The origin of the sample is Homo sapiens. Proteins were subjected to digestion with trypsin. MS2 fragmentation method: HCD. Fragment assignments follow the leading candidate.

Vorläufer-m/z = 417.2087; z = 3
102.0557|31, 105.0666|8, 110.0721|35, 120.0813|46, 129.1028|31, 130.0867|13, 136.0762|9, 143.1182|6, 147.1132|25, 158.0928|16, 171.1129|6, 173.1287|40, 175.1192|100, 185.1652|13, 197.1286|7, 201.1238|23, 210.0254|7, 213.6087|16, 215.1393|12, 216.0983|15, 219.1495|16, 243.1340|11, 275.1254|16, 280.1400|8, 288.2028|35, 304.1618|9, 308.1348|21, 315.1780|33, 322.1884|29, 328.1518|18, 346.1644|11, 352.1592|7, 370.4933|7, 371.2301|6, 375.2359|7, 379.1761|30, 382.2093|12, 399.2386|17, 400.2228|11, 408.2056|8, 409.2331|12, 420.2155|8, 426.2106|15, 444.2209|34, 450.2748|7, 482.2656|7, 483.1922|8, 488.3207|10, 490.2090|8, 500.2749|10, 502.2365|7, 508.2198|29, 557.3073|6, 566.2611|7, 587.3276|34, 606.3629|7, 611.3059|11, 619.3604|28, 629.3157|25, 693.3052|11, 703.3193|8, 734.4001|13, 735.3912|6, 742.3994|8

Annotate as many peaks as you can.
175.1192 y1 +R; 379.1761 y3 +GM[+15.9949]; 508.2198 y4 +E; 371.2301 b3 +KLE; 500.2749 b4 +E; 629.3157 b5 +E; 742.3994 b6 +L; 158.0928 y1-NH3; 315.1780 y3-CH4SO; 444.2209 y4-CH4SO; 490.2090 y4-H2O; 557.3073 y5-CH4SO; 482.2656 b4-H2O; 611.3059 b5-H2O; 102.0557 imm(E)

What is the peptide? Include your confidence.
KLEEELEGM[+15.9949]R (0.99)

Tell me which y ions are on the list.
y1, y3 and y4.

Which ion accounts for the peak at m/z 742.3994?
The m/z 742.3994 peak is b6, meaning the first 6 residues (KLEEEL), charge 1+.